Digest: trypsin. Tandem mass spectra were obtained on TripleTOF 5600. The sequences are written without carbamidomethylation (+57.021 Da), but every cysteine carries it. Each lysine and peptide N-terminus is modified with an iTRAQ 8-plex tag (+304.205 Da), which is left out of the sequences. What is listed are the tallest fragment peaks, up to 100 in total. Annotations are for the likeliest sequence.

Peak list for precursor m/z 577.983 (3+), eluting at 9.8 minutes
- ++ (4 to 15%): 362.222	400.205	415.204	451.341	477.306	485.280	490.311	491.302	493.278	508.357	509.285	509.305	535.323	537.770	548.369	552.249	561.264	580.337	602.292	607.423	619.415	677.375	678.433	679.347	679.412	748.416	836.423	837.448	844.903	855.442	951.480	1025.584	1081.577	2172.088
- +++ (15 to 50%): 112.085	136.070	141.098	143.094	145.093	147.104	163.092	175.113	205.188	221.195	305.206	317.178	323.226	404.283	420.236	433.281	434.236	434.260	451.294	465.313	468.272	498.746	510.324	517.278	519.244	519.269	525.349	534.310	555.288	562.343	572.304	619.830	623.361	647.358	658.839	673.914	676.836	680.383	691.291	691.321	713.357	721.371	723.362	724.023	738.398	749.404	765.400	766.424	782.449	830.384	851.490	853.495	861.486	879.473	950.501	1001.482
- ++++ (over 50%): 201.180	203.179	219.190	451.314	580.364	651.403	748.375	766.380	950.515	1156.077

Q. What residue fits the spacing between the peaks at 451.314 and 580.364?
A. Delta = 129.050; match: glutamate (E) (residue mass 129.043).

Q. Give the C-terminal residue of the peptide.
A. Lysine, symbol K.

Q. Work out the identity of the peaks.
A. y1 at 451.314 | y2 at 580.364 | y3 at 651.403 | y4 at 782.449 | y5 at 853.495 | b1 at 434.260 | b4 at 679.347 | b5 at 766.380 | b6 at 879.473 | b7 at 950.515 | b8 at 1081.577 | y2-H2O at 562.343 | y4-NH3 at 765.400 | b5-H2O at 748.375 | a5 at 738.398 | parent-NH3³⁺ at 572.304

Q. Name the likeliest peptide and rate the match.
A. {"ETSGSIAMAEK": "almost certain"}

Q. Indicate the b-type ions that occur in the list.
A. b1, b4, b5, b6, b7 and b8.

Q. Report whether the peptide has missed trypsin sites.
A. Missed cleavages: none.